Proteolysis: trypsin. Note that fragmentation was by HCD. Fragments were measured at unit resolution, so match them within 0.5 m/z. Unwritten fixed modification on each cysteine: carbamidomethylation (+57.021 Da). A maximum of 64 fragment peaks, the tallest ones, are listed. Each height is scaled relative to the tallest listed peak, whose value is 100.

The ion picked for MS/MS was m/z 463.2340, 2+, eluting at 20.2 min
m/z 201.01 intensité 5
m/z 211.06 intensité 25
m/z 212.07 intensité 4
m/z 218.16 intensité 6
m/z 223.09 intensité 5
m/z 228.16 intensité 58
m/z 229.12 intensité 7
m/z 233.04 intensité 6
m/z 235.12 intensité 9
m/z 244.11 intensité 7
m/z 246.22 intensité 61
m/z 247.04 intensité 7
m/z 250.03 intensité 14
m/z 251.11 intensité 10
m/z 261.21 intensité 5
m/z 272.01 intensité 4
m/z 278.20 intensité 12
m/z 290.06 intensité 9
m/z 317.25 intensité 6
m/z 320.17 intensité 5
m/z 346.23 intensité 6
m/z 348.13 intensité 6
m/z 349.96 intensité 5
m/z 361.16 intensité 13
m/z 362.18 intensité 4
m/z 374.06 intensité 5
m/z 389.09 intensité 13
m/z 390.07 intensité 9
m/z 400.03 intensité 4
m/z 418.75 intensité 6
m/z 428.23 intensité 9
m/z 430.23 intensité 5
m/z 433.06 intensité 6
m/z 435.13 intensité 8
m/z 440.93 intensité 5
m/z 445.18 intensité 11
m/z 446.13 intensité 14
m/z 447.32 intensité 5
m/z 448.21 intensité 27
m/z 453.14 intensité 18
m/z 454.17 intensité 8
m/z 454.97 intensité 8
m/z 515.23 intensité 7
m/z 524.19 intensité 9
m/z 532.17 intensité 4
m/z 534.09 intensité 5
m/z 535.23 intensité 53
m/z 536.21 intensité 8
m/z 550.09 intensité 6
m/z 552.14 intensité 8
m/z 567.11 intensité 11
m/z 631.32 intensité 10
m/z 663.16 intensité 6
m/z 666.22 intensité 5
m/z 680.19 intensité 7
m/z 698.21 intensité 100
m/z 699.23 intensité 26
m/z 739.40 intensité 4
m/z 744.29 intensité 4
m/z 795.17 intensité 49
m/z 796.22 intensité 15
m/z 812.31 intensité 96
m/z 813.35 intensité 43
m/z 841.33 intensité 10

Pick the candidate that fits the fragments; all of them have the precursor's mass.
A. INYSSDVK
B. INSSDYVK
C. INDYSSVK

Option: A; peptide: INYSSDVK.

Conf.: high, 99%
Annotated peaks:
ion	m/z
b2-NH3	211.06
b2 or y2-H2O	228.16
y2	246.22
y3	361.16
y3 M+1	362.18
b3-NH3	374.06
y4-H2O	430.23
y4	448.21
y5	535.23
y5 M+1	536.21
b6-NH3	663.16
y6	698.21
y6 M+1	699.23
y7	812.31
y7 M+1	813.35